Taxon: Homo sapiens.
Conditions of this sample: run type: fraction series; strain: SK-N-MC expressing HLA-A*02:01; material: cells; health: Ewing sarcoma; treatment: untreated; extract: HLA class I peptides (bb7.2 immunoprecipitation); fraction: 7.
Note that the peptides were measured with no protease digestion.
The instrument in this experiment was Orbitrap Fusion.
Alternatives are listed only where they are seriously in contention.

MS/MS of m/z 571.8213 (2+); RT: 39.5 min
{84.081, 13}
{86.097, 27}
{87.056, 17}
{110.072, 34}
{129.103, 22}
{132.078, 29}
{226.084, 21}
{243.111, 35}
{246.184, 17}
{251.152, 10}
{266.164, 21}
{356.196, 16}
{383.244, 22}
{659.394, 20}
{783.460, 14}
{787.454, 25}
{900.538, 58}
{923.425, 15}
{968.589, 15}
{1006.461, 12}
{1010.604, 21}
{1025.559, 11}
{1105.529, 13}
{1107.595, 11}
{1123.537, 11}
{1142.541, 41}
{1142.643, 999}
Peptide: NQLQYLHKV
Confidence: 0.99
PTMs: none
Monoisotopic mass: 1141.6244 Da
Share of listed intensity explained: 85%
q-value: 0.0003
Species: Homo sapiens
Order taken from the database: N1-Q2, Y5-L6
Annotated peaks: 246.184 [y_2], 383.244 [y_3], 659.394 [y_5], 787.454 [y_6], 900.538 [y_7], 243.111 [b_2], 356.196 [b_3], 1025.559 [b_8], 226.084 [b_2-NH3], 87.056 [a_1], 1142.643 [p], 84.081 [immonium K-NH3], 86.097 [immonium L/I], 110.072 [immonium H]